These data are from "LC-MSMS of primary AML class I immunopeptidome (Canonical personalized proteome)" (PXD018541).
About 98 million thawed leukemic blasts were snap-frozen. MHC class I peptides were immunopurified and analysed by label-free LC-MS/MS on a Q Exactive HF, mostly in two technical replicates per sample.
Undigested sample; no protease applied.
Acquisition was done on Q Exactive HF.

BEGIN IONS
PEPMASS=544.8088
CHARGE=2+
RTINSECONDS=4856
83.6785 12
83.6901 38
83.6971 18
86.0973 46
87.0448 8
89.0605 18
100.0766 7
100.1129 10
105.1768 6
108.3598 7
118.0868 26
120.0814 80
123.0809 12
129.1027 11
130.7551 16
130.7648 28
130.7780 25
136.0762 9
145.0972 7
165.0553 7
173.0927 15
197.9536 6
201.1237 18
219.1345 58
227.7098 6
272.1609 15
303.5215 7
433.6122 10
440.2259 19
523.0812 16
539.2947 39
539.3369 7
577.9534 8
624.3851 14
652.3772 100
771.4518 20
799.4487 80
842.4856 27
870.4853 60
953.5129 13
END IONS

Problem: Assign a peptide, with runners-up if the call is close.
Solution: RPADVIFATV - 99%

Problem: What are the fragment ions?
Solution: 86.0973: Imm-L/I | 100.0766: y1-H2O | 118.0868: y1 | 120.0814: Imm-F | 145.0972: internal-AT-CO | 173.0927: internal-AT | 201.1237: y2-H2O | 219.1345: y2 | 272.1609: y3-H2O | 440.2259: b4 | 539.2947: b5 | 624.3851: a6 | 652.3772: b6 | 771.4518: a7 | 799.4487: b7 | 842.4856: a8 | 870.4853: b8